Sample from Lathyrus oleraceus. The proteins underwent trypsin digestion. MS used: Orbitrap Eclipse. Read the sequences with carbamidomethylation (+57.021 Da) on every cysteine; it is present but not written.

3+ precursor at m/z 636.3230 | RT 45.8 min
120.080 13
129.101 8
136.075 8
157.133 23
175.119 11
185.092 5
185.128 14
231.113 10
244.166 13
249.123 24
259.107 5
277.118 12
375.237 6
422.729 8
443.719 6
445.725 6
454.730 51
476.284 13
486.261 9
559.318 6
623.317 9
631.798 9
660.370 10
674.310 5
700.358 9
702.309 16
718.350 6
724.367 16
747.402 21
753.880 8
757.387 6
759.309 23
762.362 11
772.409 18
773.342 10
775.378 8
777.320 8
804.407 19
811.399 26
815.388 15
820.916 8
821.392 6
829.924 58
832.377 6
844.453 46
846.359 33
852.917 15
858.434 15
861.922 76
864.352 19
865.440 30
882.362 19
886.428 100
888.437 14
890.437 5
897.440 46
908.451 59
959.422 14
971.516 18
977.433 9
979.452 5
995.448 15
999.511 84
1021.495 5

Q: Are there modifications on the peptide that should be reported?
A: Yes. To be listed: oxidation on M13.

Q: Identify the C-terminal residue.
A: Residue: arginine (R).

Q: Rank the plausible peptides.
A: LADTAREELPSTM(ox)TSIR
Confidence: near certain

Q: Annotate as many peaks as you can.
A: 157.133 [a2]; 175.119 [y1]; 185.092 [int(PS)]; 185.128 [b2]; 375.237 [y3]; 422.729 [y8-CH4SO²⁺]; 443.719 [b8²⁺]; 445.725 [y8-H2O²⁺]; 454.730 [y8²⁺]; 476.284 [y4]; 559.318 [y5-CH4SO]; 623.317 [y5]; 631.798 [y11-NH3²⁺]; 660.370 [y6-CH4SO]; 724.367 [y6]; 747.402 [y7-CH4SO]; 753.880 [y13²⁺]; 757.387 [b7]; 772.409 [y14-CH4SO²⁺]; 804.407 [y14²⁺]; 811.399 [y7]; 829.924 [y15-CH4SO²⁺]; 844.453 [y8-CH4SO]; 852.917 [y15-H2O²⁺]; 858.434 [a8]; 861.922 [y15²⁺]; 865.440 [y16-CH4SO²⁺]; 886.428 [b8]; 888.437 [y16-H2O²⁺]; 890.437 [y8-H2O]; 897.440 [y16²⁺]; 908.451 [y8]; 971.516 [a9]; 999.511 [b9]

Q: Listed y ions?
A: y1, y3, y4, y5, y6, y7, y8, y13, y14, y15 and y16.

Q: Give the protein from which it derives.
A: Uncharacterized protein (KIW84_073813, A0A9D4ZW25, Pisum sativum), residues 137 to 153.

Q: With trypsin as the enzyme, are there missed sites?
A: 1; cleavage was missed after R6.